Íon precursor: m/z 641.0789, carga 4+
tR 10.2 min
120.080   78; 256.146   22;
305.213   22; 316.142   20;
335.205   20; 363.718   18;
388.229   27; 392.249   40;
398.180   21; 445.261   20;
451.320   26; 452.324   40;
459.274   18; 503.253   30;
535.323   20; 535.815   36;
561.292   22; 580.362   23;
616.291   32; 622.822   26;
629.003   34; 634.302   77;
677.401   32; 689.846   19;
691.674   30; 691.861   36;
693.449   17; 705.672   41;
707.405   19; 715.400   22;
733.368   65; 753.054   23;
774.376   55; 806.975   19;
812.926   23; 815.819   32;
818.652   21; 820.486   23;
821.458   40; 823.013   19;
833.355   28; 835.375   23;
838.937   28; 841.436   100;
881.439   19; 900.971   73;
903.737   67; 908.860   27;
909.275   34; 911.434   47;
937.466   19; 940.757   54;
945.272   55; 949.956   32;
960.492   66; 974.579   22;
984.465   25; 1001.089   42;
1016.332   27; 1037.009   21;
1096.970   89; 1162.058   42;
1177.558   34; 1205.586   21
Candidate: [TMTpro]-SPPELGERPDELGFVMDNVR, probability 99%
Mods: a TMTpro tag on the N-terminus | Bond coverage: 11 of 19 | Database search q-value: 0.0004 | Protein match: Plexin-A1 (PLXNA1, Q9UIW2) | Residues: 1115-1134 | Neutral mass: 2560.286 Da
Interpreted peaks:
imm. F 120.080
intact tag 305.213
y3+ 388.229
b1+ 392.249
y4+ 503.253
y5-H2O+ 616.291
y5+ 634.302
y18+++ 691.674
b10++ 691.861
b4+ 715.400
y6+ 733.368
y13++ 774.376
b12++ 812.926
b13++ 841.436
y8+ 937.466
y18++ 1037.009

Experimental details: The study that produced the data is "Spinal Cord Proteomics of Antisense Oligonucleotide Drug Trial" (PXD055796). Material from Homo sapiens was analysed. Sample details: run type: fraction series; material: spinal cord tissue; extract: high-pH reversed-phase peptide fraction; fraction: 58. The protease here was trypsin. Which instrument and fragmentation? Orbitrap Astral and HCD.